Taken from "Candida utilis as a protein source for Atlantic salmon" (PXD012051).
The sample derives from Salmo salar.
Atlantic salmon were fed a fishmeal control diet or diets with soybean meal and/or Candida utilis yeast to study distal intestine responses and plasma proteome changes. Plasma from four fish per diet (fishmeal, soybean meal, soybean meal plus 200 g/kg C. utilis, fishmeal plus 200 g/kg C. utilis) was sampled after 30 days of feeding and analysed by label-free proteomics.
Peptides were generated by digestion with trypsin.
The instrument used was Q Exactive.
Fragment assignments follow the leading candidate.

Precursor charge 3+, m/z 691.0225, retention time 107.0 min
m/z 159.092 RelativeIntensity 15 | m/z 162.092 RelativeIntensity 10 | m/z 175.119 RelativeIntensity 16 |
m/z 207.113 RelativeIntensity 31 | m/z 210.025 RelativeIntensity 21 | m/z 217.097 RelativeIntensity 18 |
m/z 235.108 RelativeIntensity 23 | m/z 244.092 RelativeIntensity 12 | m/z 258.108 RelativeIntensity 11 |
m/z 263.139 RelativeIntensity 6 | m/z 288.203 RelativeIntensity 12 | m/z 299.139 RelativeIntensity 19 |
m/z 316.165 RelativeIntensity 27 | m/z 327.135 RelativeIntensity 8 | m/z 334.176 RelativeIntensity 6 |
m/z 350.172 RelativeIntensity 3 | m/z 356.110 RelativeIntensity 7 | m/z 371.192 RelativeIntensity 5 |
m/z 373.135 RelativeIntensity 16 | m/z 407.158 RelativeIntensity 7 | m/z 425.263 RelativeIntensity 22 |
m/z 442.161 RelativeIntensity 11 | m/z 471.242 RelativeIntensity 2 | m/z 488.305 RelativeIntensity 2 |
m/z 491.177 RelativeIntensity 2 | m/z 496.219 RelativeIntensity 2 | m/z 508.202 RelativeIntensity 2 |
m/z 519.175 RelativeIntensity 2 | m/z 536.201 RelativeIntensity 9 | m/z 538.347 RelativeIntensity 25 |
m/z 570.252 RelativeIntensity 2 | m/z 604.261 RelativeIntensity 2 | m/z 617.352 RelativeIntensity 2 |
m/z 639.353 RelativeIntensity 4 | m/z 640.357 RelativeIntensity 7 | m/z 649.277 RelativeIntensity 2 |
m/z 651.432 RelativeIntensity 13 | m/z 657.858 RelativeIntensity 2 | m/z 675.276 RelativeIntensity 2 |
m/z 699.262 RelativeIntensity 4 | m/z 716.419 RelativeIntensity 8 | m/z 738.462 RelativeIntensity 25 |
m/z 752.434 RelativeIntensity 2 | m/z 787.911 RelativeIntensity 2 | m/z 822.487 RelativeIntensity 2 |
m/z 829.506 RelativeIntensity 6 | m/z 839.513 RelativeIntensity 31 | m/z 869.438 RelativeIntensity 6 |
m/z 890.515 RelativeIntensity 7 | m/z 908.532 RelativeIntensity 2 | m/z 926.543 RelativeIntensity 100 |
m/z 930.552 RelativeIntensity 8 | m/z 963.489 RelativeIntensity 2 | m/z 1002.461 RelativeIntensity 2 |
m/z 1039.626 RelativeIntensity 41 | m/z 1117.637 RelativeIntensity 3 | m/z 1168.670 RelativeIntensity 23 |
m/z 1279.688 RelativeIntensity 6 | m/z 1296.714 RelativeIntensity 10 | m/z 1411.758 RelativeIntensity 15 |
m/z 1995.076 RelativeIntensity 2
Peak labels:
175.119  y1+ +R
288.203  y2+ +L
425.263  y3+ +H
538.347  y4+ +L
651.432  y5+ +I
738.462  y6+ +S
839.513  y7+ +T
926.543  y8+ +S
1039.626  y9+ +I
1168.670  y10+ +E
1411.758  y12+ +DQ
787.911  y13++ +Y
869.438  y14++ +Y
235.108  b2+ +FS
334.176  b3+ +V
822.487  y7-NH3+
908.532  y8-H2O+
640.357  y11-NH3++
217.097  b2-H2O+
316.165  b3-H2O+
207.113  a2+
244.092  DQ internal
258.108  QE internal
263.139  VY internal
299.139  YY-CO internal
327.135  YY internal
350.172  SVY internal
371.192  QEI internal
373.135  DQE internal
407.158  YDQ internal
442.161  YYD internal
536.201  YDQE internal
Interpretation: FSVYYDQEISTSILHLR 99%
Mods: none
Formula: C95H143N23O29
Monoisotopic mass: 2070.0422 Da
Precursor mass error: +1.7 ppm
Share of listed intensity explained: 80%
Backbone bonds with an ion: 14 of 16
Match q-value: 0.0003
Organism: Salmo salar
Observed mass: 2070.046 Da